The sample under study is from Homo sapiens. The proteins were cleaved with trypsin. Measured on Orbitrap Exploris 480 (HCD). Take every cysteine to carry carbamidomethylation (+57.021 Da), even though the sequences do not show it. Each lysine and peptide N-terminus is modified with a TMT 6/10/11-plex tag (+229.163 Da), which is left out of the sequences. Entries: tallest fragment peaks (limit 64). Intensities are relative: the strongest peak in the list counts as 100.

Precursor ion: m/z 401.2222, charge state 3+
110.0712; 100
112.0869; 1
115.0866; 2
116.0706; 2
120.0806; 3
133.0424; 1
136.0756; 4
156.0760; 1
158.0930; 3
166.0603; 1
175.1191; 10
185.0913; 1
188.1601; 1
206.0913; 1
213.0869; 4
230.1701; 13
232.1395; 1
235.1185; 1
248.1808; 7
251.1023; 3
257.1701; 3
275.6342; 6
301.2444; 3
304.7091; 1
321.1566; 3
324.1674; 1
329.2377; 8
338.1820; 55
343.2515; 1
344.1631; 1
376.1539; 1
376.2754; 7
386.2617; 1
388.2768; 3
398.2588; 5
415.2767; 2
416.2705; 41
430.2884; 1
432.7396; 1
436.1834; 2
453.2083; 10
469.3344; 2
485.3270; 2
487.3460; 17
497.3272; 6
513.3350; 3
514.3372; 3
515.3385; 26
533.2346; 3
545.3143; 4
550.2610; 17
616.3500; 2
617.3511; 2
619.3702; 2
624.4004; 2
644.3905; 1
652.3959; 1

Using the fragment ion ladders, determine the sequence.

The 3+ precursor ion, m/z 401.2222, has neutral mass 1200.645 Da.

y ions read from the C-terminal end; the starting point is water plus a proton (19.018):
y1 175.1191: +156.1013 = R
y2 338.1820: +163.0629 = Y
y3 453.2083: +115.0263 = D
y4 550.2610: +97.0527 = P
Intact peptide (MH+) less the final y ion: 651.39 = a gap, not read here

b ladder, starting at 1.007 for a proton, read from the N-terminus:
b1 329.2377: +328.2304 = V with the terminal +229.16
b2 416.2705: +87.0328 = S
b3 515.3385: +99.0680 = V
b4 652.3959: +137.0574 = H

VSVHPDYR, calculated mass 1200.645 Da, is the peptide that was matched.

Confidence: 99%
Assigned peaks: 110.0712 is imm H | 112.0869 is imm R-NH3 | 136.0756 is imm Y | 158.0930 is y1-NH3 | 175.1191 is y1 | 185.0913 is internal PD-CO | 213.0869 is internal PD | 230.1701 is tag ion | 235.1185 is internal HP | 275.6342 is y4++ | 301.2444 is a1 | 321.1566 is y2-NH3 | 324.1674 is internal SVH | 329.2377 is b1 | 338.1820 is y2 | 344.1631 is y5++ | 388.2768 is a2 | 398.2588 is b2-H2O | 416.2705 is b2 | 432.7396 is b6++ | 436.1834 is y3-NH3 | 453.2083 is y3 | 487.3460 is a3 | 497.3272 is b3-H2O | 515.3385 is b3 | 533.2346 is y4-NH3 | 550.2610 is y4 | 624.4004 is a4 | 652.3959 is b4